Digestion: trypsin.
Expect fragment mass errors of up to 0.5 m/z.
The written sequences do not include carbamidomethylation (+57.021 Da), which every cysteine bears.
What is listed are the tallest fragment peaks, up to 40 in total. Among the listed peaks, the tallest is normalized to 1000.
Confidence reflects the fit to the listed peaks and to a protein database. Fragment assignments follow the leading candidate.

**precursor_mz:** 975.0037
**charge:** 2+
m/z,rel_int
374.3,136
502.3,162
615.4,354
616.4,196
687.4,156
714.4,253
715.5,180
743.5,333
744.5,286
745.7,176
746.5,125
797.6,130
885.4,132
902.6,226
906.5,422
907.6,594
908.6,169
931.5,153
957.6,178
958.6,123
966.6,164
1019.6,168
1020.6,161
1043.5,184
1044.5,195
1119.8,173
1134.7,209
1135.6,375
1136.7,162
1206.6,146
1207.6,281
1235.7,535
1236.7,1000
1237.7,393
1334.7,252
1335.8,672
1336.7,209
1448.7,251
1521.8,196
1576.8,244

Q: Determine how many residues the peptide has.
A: The peptide is 16 residues long.

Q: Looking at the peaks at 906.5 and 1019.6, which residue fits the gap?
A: Observed 113.1, residue mass 113.1, matched to leucine or isoleucine (L/I).

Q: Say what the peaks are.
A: 374.3 -> y(3), 502.3 -> y(4), 615.4 -> y(5), 743.5 -> y(6), 906.5 -> y(7), 1019.6 -> y(8), 1134.7 -> y(9), 1235.7 -> y(10), 1334.7 -> y(11), 714.4 -> b(6), 1043.5 -> b(9), 1206.6 -> b(10)

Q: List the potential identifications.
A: IGEEWVTDLYQLQNLK (0.99)